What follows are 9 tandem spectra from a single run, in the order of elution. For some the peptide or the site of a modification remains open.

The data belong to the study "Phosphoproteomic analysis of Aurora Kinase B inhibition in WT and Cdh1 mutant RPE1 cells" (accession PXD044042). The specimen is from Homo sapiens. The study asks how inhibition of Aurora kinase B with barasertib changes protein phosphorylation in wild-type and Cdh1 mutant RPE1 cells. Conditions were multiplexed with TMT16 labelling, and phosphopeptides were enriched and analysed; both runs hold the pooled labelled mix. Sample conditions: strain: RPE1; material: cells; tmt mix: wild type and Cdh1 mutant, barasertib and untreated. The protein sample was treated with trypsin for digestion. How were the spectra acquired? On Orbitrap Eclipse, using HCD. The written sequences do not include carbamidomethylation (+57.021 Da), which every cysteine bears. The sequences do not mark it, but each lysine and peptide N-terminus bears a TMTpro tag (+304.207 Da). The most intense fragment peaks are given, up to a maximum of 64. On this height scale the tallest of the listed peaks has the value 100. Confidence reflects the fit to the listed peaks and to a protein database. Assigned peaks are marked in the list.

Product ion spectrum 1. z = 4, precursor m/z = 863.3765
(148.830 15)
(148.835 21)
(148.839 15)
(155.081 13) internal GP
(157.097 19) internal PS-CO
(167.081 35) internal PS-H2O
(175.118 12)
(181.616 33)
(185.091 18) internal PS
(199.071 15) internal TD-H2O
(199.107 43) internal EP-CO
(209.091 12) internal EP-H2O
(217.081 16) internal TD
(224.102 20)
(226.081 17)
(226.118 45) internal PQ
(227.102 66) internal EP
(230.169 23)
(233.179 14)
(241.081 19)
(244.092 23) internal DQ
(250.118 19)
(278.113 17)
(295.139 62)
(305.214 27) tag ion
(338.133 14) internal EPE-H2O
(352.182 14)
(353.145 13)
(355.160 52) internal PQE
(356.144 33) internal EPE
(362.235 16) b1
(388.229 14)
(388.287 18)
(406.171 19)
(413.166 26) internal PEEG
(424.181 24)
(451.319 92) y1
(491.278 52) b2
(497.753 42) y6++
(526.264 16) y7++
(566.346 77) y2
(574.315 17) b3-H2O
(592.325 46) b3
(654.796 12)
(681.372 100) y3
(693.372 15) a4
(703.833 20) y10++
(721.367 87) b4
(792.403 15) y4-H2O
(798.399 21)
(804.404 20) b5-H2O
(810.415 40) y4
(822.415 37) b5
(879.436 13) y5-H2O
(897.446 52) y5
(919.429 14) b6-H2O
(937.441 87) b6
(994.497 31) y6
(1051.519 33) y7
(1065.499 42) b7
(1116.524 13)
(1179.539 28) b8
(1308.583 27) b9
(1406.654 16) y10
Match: GETETDQNESQS(+79.97)PQEPEEGPSEDDK (85%); or GETETDQNES(+79.97)QSPQEPEEGPSEDDK (15%)
Too few site-determining ions to place the modification firmly.

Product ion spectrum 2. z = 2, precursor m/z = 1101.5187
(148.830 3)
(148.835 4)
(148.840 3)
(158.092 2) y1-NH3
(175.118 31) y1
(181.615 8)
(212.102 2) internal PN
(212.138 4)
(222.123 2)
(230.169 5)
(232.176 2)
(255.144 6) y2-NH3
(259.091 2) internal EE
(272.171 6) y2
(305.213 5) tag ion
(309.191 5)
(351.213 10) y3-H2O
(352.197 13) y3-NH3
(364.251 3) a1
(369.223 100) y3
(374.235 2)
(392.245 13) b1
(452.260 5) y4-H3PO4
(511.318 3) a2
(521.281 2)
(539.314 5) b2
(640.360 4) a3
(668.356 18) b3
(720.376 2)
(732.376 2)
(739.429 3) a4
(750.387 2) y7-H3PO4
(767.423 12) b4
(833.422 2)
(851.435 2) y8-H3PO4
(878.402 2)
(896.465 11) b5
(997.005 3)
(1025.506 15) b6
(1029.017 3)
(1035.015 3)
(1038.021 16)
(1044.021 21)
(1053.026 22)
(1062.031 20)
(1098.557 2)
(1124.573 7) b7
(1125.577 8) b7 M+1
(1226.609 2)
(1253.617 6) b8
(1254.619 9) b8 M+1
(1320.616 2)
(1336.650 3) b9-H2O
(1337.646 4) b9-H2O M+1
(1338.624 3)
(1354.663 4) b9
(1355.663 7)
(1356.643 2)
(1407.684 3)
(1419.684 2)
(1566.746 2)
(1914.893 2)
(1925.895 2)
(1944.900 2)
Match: SFEVEEVETPNST(+79.97)PPR (95%)

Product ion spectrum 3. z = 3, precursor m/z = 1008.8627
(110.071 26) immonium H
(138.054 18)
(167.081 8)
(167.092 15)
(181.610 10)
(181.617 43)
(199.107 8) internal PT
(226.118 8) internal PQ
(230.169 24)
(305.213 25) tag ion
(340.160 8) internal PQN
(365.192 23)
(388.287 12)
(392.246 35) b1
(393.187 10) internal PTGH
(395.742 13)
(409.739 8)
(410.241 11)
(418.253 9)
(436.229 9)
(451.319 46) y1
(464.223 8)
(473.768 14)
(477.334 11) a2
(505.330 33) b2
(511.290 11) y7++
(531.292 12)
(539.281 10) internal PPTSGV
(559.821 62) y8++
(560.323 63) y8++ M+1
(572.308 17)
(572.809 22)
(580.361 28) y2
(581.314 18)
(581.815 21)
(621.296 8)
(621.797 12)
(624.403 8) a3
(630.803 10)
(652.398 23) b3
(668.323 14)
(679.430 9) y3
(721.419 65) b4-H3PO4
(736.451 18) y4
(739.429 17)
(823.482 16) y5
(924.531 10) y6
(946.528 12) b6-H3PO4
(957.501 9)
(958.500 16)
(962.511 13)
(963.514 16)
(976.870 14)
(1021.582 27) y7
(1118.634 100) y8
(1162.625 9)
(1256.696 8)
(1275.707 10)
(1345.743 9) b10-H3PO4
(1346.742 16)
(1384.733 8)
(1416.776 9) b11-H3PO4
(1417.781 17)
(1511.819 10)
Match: SLFS(+79.97)PQNTLAAPTGHPPTSGVEK (85%); or SLFSPQNT(+79.97)LAAPTGHPPTSGVEK (15%)
Too few site-determining ions to place the modification firmly.

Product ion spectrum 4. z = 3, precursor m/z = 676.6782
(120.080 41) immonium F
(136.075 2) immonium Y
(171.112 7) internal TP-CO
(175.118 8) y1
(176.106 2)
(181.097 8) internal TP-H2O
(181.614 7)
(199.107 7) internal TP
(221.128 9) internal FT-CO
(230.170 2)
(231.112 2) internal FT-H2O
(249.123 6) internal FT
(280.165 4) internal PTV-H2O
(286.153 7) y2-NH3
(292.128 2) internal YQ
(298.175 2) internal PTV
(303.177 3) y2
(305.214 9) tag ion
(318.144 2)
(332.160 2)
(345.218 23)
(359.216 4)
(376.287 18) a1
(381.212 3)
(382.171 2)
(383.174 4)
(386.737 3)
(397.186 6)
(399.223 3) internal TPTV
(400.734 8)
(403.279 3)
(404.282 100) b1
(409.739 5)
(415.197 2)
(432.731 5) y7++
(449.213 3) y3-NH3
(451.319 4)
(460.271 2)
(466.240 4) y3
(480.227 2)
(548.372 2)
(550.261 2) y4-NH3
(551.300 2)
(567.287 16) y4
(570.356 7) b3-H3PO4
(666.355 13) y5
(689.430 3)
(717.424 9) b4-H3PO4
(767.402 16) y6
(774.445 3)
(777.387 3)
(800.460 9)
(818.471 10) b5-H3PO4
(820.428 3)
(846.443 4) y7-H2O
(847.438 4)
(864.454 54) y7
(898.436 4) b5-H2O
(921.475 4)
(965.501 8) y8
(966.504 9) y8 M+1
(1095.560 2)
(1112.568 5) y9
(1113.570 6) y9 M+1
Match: VPS(+79.97)FTFTPTVTYQR (99%)

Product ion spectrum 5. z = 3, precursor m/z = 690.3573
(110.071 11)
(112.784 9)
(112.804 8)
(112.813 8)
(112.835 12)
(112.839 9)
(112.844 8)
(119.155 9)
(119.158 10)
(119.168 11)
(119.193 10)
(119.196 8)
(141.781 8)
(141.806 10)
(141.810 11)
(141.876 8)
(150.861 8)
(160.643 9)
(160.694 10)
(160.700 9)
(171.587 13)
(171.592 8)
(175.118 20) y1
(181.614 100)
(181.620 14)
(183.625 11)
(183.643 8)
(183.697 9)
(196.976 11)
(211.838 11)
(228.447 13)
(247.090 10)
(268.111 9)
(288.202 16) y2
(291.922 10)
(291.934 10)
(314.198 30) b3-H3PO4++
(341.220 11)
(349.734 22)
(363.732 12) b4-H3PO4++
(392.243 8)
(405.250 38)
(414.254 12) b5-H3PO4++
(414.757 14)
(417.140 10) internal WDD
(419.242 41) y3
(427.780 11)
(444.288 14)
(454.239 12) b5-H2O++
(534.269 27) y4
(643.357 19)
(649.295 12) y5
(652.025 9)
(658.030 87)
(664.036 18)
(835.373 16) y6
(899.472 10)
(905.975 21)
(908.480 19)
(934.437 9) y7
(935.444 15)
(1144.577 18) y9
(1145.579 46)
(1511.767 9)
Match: RPS(+79.97)VTPLVWDDMLR (98%)

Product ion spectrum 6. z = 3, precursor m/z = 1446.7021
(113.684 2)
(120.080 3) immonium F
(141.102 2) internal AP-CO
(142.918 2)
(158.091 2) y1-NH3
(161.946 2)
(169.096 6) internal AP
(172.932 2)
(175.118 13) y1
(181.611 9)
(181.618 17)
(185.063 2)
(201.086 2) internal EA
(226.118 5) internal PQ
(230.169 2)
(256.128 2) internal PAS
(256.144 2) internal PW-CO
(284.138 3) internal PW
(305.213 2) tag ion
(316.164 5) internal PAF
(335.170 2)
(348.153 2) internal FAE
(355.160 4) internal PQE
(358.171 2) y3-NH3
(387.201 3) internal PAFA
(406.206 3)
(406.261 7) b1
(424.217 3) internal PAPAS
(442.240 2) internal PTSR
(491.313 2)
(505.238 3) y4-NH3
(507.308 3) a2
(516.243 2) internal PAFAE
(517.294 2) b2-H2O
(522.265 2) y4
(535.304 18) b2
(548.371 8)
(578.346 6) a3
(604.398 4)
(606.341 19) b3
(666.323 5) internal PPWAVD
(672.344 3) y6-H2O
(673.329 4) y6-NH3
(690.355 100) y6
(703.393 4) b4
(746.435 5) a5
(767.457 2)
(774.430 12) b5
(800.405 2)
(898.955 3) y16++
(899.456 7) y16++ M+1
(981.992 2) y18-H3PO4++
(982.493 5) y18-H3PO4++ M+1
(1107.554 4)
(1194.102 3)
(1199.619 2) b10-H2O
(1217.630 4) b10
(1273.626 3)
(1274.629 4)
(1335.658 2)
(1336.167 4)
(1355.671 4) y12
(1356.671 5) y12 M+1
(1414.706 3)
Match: TEAPAPASSTPQEPWPGPTAPS(+79.97)PTSRPPWAVDPAFAER (85%)

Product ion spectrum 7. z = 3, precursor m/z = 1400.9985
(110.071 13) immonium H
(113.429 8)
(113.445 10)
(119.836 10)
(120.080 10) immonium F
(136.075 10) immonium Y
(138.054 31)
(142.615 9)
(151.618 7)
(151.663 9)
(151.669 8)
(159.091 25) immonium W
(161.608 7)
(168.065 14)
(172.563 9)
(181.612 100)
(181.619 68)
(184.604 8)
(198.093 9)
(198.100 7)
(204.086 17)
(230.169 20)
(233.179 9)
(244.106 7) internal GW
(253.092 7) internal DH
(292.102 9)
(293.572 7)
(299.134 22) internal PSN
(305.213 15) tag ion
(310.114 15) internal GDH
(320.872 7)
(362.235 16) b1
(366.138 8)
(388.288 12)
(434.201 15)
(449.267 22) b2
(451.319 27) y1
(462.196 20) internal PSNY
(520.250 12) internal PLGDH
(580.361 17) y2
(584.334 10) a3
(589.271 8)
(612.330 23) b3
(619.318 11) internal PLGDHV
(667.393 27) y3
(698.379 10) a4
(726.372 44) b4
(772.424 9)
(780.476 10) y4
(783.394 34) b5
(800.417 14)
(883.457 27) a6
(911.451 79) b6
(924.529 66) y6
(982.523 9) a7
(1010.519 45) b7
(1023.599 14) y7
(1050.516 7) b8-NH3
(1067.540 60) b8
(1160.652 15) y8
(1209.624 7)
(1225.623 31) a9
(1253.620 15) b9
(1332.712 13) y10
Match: GSYNGQVGWFPSNYVTEEGDS(+79.97)PLGDHVGSLSEK (60%); or GSYNGQVGWFPS(+79.97)NYVTEEGDSPLGDHVGSLSEK (25%); or GSYNGQVGWFPSNYVT(+79.97)EEGDSPLGDHVGSLSEK (10%); or GSYNGQVGWFPSNY(+79.97)VTEEGDSPLGDHVGSLSEK (5%)
Too few site-determining ions to place the modification firmly.

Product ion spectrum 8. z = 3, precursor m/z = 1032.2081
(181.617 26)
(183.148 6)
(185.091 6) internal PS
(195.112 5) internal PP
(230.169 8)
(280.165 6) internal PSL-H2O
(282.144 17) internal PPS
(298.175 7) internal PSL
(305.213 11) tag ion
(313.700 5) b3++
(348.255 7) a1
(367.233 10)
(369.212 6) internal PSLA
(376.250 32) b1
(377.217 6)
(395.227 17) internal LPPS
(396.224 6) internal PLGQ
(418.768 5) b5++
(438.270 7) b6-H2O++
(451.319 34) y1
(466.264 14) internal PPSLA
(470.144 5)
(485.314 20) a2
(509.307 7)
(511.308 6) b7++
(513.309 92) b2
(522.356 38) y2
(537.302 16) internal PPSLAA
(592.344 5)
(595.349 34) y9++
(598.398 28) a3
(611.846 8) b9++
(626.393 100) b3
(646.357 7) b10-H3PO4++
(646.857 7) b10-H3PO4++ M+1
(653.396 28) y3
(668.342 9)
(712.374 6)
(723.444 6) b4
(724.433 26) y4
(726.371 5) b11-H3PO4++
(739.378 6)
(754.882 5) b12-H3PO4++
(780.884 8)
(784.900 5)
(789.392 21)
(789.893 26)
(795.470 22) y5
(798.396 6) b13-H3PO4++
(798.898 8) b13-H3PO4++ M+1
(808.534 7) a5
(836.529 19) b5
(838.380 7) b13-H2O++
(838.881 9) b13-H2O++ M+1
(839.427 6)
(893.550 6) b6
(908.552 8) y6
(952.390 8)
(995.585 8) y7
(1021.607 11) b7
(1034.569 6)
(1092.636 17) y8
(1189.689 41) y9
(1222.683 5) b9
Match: AHLPLGQSNS(+79.97)CGSVLPPSLAAMAK (98%)

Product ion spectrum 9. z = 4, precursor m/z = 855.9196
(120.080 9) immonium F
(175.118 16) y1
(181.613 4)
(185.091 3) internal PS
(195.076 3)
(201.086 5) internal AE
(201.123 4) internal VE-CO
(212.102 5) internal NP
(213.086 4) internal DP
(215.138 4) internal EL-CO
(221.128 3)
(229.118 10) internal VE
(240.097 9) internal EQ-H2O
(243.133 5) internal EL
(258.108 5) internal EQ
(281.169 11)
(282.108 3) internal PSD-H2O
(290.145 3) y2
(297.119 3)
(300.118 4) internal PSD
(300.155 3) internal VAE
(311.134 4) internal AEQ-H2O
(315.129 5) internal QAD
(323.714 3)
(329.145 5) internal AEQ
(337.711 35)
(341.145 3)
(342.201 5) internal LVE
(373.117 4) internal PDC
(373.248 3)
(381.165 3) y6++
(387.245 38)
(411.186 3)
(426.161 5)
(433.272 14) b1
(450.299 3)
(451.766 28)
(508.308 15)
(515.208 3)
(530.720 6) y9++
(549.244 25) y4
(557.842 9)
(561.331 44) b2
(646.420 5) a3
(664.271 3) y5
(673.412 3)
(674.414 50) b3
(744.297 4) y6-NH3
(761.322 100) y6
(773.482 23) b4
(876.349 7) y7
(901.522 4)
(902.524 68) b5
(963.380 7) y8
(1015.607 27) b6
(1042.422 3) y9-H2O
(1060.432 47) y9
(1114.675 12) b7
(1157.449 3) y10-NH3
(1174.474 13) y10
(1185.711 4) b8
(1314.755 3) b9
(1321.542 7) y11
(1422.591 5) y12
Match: QQLVELVAEQADLEQTFNPSDPDCVDR (99%)